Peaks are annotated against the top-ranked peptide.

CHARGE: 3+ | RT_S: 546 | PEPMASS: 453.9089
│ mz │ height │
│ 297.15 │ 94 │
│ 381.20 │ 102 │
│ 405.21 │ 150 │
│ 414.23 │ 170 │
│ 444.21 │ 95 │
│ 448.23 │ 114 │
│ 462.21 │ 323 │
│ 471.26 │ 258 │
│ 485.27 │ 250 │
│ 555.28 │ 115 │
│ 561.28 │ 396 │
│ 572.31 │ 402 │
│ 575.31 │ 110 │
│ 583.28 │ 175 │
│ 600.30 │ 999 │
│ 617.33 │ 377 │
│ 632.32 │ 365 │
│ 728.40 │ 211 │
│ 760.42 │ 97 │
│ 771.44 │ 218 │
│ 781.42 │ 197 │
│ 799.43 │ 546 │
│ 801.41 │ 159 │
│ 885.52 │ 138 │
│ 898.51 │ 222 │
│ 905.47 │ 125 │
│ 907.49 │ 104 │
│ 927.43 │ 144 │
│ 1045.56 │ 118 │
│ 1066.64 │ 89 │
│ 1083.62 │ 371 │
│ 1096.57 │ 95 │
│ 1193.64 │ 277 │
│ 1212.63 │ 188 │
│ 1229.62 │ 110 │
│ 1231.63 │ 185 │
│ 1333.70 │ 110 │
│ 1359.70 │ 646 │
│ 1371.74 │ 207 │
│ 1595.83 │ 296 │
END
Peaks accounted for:
y3 405.21
y4 462.21
y5 561.28
y6 632.32
y7 760.42
b4 414.23
b5 471.26
b6 600.30
b7 728.40
b8 799.43
b9 898.51
b11 1083.62
b12 1212.63
y4-H2O 444.21
b6-NH3 583.28
b8-H2O 781.42
a6 572.31
a8 771.44
precursor-NH3+++ 448.23
precursor 1359.70
Shortlist:
* RGLSGEKAVGKEE (0.99)
PTMs: none
Chemical formula: C56H98N18O21
Monoisotopic mass: 1358.7154 Da
Matched intensity: 66%
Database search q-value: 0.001
Observed mass: 1358.705 Da
Stretches of unproven order: R1-S4

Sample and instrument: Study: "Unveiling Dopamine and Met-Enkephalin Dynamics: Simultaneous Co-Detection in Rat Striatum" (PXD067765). The sample was taken from Rattus norvegicus. Fast-scan cyclic voltammetry at carbon microelectrodes was used to co-detect dopamine and met-enkephalin release in rat striatal slices under electrical stimulation of varying parameters. Peptides released from slices were captured on C18 microbeads and analysed by mass spectrometry to validate the enkephalin signals. Released neuropeptides captured on C18 microbeads placed on striatal slices, eluted and analysed by nanoLC-nanoESI-TIMS-MS/MS on a Bruker timsTOF Pro 2. Recorded for this sample: material: striatal slice releasate; extract: C18 microbead capture. Digestion protocol: none (no protease). Acquired on timsTOF Pro 2.